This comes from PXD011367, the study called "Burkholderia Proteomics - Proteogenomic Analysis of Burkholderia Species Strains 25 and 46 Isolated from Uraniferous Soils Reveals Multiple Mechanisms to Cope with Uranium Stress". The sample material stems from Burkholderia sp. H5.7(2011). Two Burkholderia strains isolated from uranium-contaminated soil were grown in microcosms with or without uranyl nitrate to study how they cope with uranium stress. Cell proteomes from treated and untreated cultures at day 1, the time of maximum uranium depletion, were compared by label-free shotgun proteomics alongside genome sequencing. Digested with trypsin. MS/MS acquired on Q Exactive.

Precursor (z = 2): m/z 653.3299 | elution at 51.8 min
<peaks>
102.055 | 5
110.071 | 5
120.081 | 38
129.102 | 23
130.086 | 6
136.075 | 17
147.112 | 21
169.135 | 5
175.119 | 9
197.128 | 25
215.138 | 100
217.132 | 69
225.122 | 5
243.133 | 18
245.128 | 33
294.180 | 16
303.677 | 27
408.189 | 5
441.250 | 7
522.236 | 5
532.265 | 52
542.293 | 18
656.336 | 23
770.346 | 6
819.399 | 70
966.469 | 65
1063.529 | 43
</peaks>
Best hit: ELPFYNTFFK (confidence 0.99)
Modified residues: none
Elemental formula: C66H88N12O16
Monoisotopic mass: 1304.6441 Da
Precursor mass error: +0.9 ppm
Explained intensity: 90%
Bond coverage: 8 of 9
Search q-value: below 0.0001
Observed mass: 1304.645 Da
Order not fixed by the main ion series: E1-L2
Annotation: a1 = 102.055, immonium F = 120.081, y1-H2O = 129.102, y1-NH3 = 130.086, immonium Y = 136.075, y1 = 147.112, a2 = 215.138, internal PF-CO = 217.132, b2-H2O = 225.122, b2 = 243.133, internal PF = 245.128, y2 = 294.180, internal PFY = 408.189, y3 = 441.250, internal PFYN = 522.236, y8^2 = 532.265, y4 = 542.293, y5 = 656.336, internal PFYNTF = 770.346, y6 = 819.399, y7 = 966.469, y8 = 1063.529